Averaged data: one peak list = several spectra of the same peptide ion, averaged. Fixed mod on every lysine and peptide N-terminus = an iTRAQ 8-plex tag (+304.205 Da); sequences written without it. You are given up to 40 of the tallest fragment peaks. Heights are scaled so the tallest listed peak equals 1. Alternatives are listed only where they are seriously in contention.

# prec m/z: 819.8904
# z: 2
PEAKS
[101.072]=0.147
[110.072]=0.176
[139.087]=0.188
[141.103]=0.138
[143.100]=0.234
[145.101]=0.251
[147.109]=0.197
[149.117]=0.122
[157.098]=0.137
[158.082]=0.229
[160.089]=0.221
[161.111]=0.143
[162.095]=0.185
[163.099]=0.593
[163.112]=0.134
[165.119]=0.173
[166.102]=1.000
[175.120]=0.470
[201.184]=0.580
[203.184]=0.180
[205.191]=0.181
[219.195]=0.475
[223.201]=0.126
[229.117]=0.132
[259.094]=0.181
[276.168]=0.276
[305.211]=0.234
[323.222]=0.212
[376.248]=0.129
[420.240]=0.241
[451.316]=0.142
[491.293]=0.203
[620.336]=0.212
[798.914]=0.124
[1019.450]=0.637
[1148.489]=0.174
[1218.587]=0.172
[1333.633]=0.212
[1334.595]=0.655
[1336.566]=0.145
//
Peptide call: WEPGMAEEETR, 0.90
Mods: only the fixed ones | Theoretical neutral mass: 1637.7662 Da | From protein: Phosphoadenosine 5'-phosphosulfate reductase (cysH, P17854) | Position in protein: 221-231 | Taxon: Escherichia coli | Order not shown by the fragments: P3-E9
Matched peaks: 175.120: y1; 276.168: y2; 305.211: cleaved tag; 491.293: b1; 620.336: b2; 1019.450: y9; 1148.489: y10

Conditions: Species sampled: Escherichia coli. The method of fragmentation was HCD.